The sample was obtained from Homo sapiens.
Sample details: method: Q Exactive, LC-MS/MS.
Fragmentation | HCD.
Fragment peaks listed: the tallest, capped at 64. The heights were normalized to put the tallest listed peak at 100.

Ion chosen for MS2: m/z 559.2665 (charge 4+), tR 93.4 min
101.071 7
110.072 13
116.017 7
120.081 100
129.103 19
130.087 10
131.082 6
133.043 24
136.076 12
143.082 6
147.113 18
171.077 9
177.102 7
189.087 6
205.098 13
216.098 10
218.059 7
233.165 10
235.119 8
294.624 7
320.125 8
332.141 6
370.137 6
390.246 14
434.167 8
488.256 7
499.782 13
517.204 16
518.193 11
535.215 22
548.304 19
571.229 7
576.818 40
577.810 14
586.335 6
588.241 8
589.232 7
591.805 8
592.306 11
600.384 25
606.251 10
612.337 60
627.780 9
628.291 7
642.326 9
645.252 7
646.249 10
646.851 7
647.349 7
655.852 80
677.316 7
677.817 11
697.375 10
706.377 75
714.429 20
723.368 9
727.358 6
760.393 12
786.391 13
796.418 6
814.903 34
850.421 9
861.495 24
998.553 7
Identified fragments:
147.113,y1+ +K
390.246,y3+ +SR
600.384,y5+ +PL
714.429,y6+ +N
861.495,y7+ +F
998.553,y8+ +H
499.782,y8++
548.304,y9++ +P
576.818,y10++ +G
612.337,y11++ +A
655.852,y12++ +S
706.377,y13++ +T
786.391,y14++ +C[Carbamidomethyl]
814.903,y15++ +G
850.421,y16++ +A
677.316,y19+++ +DNT
205.098,b2+ +FG
320.125,b3+ +D
434.167,b4+ +N
535.215,b5+ +T
606.251,b6+ +A
129.103,y1-H2O+
130.087,y1-NH3+
646.851,y12-H2O++
697.375,y13-H2O++
517.204,b5-H2O+
518.193,b5-NH3+
588.241,b6-H2O+
589.232,b6-NH3+
646.249,b7-NH3+
177.102,a2+
171.077,int. TS-H2O
189.087,int. TS
216.098,int. NT
218.059,int. GC[Carbamidomethyl]
235.119,int. PH
110.072,H immonium
120.081,F immonium
133.043,C(cam) immonium
647.349,y12-H2O++ M+1
Proposed peptide: FGDNTAGC[Carbamidomethyl]TSAGPHFNPLSRK
Certainty: high, 99%
Modified residues: carbamidomethylation on C8; Theoretical neutral mass: 2233.0334 Da; Intensity explained: 81%; Bond coverage: 17 of 20; From protein: Superoxide dismutase [Cu-Zn] (SOD1, P00441); Protein's organism: Homo sapiens